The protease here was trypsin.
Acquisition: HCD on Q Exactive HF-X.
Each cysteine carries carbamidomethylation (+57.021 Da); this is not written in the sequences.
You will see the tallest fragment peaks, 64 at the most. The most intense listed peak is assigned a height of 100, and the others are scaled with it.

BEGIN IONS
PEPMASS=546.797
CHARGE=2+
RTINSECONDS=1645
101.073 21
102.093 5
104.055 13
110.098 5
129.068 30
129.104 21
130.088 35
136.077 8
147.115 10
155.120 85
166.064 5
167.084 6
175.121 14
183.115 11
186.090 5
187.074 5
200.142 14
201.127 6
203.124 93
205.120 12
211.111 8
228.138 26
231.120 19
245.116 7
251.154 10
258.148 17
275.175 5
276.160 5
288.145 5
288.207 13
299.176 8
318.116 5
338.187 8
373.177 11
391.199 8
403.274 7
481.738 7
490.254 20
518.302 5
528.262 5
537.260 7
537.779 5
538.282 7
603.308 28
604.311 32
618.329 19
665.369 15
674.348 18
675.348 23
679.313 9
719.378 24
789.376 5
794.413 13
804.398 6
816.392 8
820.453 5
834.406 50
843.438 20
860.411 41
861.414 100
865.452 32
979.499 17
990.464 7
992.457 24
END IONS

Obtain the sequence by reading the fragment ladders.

Precursor m/z = 546.797, charge = 2+, neutral mass = 1091.579 Da.

y series, C-terminal residue first, counted from water plus a proton (19.018):
y1 147.115: +128.097 = K
y2 275.175: +128.060 = Q
y3 403.274: +128.099 = K
y4 518.302: +115.028 = D
y5 665.369: +147.067 = F
y6 794.413: +129.044 = E
y7 865.452: +71.039 = A
y8 979.499: +114.047 = N
Mass difference, last y ion to MH+: 113.09 = L/I

From the N-terminus, the b series, with one proton (1.007) as its origin:
b2 228.138: +227.131 = tentatively A + R, or L/I + N, or Q + V, order unknown
b3 299.176: +71.038 = A

This spectrum was matched to INAEFDKQK, which has a computed mass of 1091.561 Da. The masses do not tell L from I, so that choice is not read from the ladders.

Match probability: 99%
Annotation:
- 130.088: y1-NH3
- 865.452: y7
- 228.138: b2
- 129.104: y1-H2O
- 101.073: immonium Q
- 490.254: y8^2
- 979.499: y8
- 258.148: y2-NH3
- 665.369: y5
- 200.142: a2
- 794.413: y6
- 147.115: y1
- 211.111: b2-NH3
- 299.176: b3
- 538.282: parent-NH3^2
- 403.274: y3
- 481.738: y8-NH3^2
- 518.302: y4
- 275.175: y2